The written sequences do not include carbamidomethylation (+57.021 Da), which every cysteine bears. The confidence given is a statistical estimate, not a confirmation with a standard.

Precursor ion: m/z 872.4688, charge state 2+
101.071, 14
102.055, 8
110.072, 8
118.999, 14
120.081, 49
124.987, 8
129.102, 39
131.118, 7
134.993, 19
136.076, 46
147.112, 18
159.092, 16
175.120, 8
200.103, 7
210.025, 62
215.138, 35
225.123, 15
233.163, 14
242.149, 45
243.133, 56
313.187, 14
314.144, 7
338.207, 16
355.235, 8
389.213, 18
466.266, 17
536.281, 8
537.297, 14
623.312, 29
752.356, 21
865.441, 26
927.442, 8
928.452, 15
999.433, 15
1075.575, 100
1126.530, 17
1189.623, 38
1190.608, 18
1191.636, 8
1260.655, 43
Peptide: Q(deam)LLQANPILESFGNAK
Conf.: 0.65
Could also be: QLLQ(deam)ANPILESFGNAK (0.35)
Protein's organism: Homo sapiens
Fragment ions, assuming the first:
101.071, 14 (immonium Q)
102.055, 8 (a1)
110.072, 8 (?)
118.999, 14 (?)
120.081, 49 (immonium F)
124.987, 8 (?)
129.102, 39 (y1-H2O)
131.118, 7 (?)
134.993, 19 (?)
136.076, 46 (?)
147.112, 18 (y1)
159.092, 16 (?)
175.120, 8 (?)
200.103, 7 (int. QA)
210.025, 62 (?)
215.138, 35 (a2)
225.123, 15 (b2-H2O)
233.163, 14 (?)
242.149, 45 (int. LQ)
243.133, 56 (b2)
313.187, 14 (int. LQA)
314.144, 7 (int. QAN)
338.207, 16 (b3-H2O)
355.235, 8 (int. LLQ)
389.213, 18 (y4)
466.266, 17 (b4-H2O)
536.281, 8 (y5)
537.297, 14 (b5-H2O)
623.312, 29 (y6)
752.356, 21 (y7)
865.441, 26 (y8)
927.442, 8 (?)
928.452, 15 (?)
999.433, 15 (?)
1075.575, 100 (y10)
1126.530, 17 (?)
1189.623, 38 (y11)
1190.608, 18 (?)
1191.636, 8 (?)
1260.655, 43 (y12)

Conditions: The sample was obtained from Homo sapiens. Sample details: strain: HUVEC; material: endothelial cell lysate immunoprecipitate; genotype: p130Cas 15F mutant overexpression; treatment: VEGF; time: 30 min; extract: p130Cas IP; method: nanoLC-MS/MS Q Exactive, label-free DDA. Enzyme used for proteolysis: trypsin. Precursor fragmentation: HCD.